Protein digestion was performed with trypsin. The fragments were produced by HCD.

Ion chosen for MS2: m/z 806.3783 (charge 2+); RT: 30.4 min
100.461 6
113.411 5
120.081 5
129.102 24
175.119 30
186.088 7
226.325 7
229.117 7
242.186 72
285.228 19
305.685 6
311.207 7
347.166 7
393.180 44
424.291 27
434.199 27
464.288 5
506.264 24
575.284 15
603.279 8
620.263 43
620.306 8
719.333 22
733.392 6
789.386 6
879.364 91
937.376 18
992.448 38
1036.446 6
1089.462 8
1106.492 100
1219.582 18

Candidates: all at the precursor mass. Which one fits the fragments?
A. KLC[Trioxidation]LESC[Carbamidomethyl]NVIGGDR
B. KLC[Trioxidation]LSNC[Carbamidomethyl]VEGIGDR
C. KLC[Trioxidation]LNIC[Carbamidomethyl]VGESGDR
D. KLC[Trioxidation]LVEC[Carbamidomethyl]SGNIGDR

C, that is, KLC[Trioxidation]LNIC[Carbamidomethyl]VGESGDR. Compare the matched b and y ions: 8 for A, 8 for B, 14 for C and 8 for D.

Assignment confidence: probable, 85%
Fragment ions: 175.12 y1 +R, 347.17 y3 +GD, 434.20 y4 +S, 620.26 y6 +GE, 719.33 y7 +V, 879.36 y8 +C[Carbamidomethyl], 992.45 y9 +I, 1106.49 y10 +N, 1219.58 y11 +L, 242.19 b2 +KL, 393.18 b3 +C[Trioxidation], 506.26 b4 +L, 620.31 b5 +N, 733.39 b6 +I, 1089.46 y10-NH3, 603.28 b5-NH3